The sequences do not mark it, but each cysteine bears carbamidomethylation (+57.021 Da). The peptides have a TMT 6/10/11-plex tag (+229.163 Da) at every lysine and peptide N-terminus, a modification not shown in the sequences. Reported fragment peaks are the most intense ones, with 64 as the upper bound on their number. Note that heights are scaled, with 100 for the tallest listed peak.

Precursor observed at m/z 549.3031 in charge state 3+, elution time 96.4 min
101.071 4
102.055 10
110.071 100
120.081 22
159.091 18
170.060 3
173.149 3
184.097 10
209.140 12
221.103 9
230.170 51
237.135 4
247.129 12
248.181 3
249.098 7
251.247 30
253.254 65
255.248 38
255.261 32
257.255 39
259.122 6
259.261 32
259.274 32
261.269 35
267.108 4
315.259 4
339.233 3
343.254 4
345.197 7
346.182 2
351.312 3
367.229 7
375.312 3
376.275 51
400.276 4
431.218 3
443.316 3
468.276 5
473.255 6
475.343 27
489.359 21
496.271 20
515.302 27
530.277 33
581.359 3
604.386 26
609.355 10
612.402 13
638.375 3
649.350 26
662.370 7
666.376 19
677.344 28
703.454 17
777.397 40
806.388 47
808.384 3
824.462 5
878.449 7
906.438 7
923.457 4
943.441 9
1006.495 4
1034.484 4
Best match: DQGFEHVDLK, confident, 99%
Molecular formula: C68[13C]8H118N16[15N]2O22
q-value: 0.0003
Order not shown by the fragments: none
Fragment ions: 101.071 (imm Q), 102.055 (imm E), 110.071 (imm H), 120.081 (imm F), 230.170 (intact tag), 345.197 (b1), 376.275 (y1), 473.255 (b2), 489.359 (y2), 530.277 (b3), 604.386 (y3), 649.350 (a4), 677.344 (b4), 703.454 (y4), 806.388 (b5), 943.441 (b6)

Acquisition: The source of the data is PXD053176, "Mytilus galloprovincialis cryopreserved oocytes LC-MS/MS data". The sample was obtained from Mytilus galloprovincialis. The sample: material: oocytes; multiplexed conditions: seawater control, DMSO 1.5 M, ethylene glycol 1.5 M, each cryoprotectant with flash freezing or monitored slow freezing; fraction: 3. The protease here was trypsin. These spectra were measured on LTQ Orbitrap Elite.